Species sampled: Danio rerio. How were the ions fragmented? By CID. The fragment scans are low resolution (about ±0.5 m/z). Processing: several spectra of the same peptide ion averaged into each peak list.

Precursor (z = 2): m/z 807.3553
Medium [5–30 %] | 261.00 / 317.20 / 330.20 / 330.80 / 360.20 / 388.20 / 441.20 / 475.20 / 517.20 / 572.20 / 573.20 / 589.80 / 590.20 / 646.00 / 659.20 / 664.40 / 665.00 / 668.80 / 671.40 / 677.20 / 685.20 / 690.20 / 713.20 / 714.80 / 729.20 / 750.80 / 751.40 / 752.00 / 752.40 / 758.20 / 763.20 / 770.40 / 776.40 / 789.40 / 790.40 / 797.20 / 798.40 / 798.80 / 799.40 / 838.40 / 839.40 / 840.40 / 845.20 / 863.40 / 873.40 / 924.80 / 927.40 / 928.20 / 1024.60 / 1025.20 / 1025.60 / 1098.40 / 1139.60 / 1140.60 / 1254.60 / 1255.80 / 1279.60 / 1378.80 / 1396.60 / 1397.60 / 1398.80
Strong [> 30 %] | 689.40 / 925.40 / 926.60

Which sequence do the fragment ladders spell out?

The precursor ion at m/z 807.3553 carries charge 2+, so its neutral mass is 1612.696 Da.

Take water plus a proton (19.018) as the start and read the y series from the C-terminus:
y? 317.20: +298.18 = a gap (residues unknown)
y? 388.20: +71.00 = A
y? 517.20: +129.00 = E
y? 664.40: +147.20 = perhaps F, or M(+15.99)
y? 751.40: +87.00 = S
y? 838.40: +87.00 = S
y? 925.40: +87.00 = S
y? 1024.60: +99.20 = V
y? 1139.60: +115.00 = D
y? 1254.60: +115.00 = D
From: last y ion; to: whole peptide (MH+); difference: 359.10 = a gap (residues unknown)

From a start of one proton (1.007), the b ions read from the N-terminal end:
b2 261.00: +259.99 = a gap (could be E + M, or F + L/I, or L/I + M(+15.99), or P + Y, in either order)
b3 360.20: +99.20 = V
b4 475.20: +115.00 = D
b5 590.20: +115.00 = D
b6 689.40: +99.20 = V
b7 776.40: +87.00 = S
b8 863.40: +87.00 = S
b? 1396.60: +533.20 = a gap (residues unknown)
Gap between the last b ion and the whole peptide (MH+, less water): 199.09 = a gap (could be A + K/Q, in either order)

Between the cleavages of b 1396.60 and y 317.20, by the precursor mass: 99.09 = V

From these steps alone: [259.99]VDDVSSS[147.20]EAV[199.09].

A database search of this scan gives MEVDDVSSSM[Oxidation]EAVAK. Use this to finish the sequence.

259.99 = ME (calculated 260.083)
147.20 = M[Oxidation] (calculated 147.035)
199.09 = AK (calculated 199.132)
Peptide mass: 1612.696 Da (calculated).

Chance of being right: 0.99
Matched peaks: b2 = 261.00; y3 = 317.20; b3 = 360.20; y4 = 388.20; b4 = 475.20; y5 = 517.20; b5-H2O = 572.20; b5 = 590.20; y6 = 664.40; b6-H2O = 671.40; b6 = 689.40; y7 = 751.40; b7 = 776.40; precursor-H2O²⁺ = 798.40; y8 = 838.40; y8+i = 839.40; b8 = 863.40; y9 = 925.40; y9+i = 926.60; y10 = 1024.60; y11 = 1139.60; y11+i = 1140.60; y12 = 1254.60; b12-H2O = 1279.60; b13 = 1396.60